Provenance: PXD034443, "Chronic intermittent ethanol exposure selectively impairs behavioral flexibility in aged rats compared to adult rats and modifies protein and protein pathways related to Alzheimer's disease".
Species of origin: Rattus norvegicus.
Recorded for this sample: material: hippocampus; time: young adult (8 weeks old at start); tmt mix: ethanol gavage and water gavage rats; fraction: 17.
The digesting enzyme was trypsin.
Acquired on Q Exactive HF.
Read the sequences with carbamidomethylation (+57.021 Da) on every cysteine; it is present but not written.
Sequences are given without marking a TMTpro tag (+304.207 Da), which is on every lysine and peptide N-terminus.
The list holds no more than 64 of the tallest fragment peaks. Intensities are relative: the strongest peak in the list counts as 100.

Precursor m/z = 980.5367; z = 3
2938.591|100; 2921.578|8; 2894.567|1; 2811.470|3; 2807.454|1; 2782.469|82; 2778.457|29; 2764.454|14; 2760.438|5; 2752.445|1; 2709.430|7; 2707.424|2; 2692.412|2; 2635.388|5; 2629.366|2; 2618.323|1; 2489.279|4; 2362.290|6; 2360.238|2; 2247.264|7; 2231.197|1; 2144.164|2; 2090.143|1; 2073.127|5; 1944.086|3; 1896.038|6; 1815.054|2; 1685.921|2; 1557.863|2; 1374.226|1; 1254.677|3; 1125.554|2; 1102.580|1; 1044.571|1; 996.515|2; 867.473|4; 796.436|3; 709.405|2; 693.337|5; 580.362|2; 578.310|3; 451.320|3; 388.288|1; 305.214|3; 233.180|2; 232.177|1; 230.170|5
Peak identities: 451.32: y1 | 580.36: y2 | 709.41: y3 | 796.44: y4 | 867.47: y5 | 996.52: y6 | 1125.55: y7 | 1557.86: y8 | 1685.92: y9 | 2247.26: y11 | 2362.29: y12 | 578.31: b3 | 693.34: b4 | 1254.68: b6 | 1815.05: b8 | 1944.09: b9 | 2073.13: b10 | 2144.16: b11 | 2231.20: b12 | 2360.24: b13 | 2489.28: b14 | 305.21: tag ion
Peptide matches: {"GTDDKEQKEEASEEK": "99%"}
PTMs: only the fixed ones; Chemical formula: C100[13C]28H211N23[15N]8O45; Theoretical neutral mass: 2938.5878 Da; Error: +0.2 ppm; Share of listed intensity explained: 19%; Bonds covered: 11 of 14; Precursor neutral mass: 2938.588 Da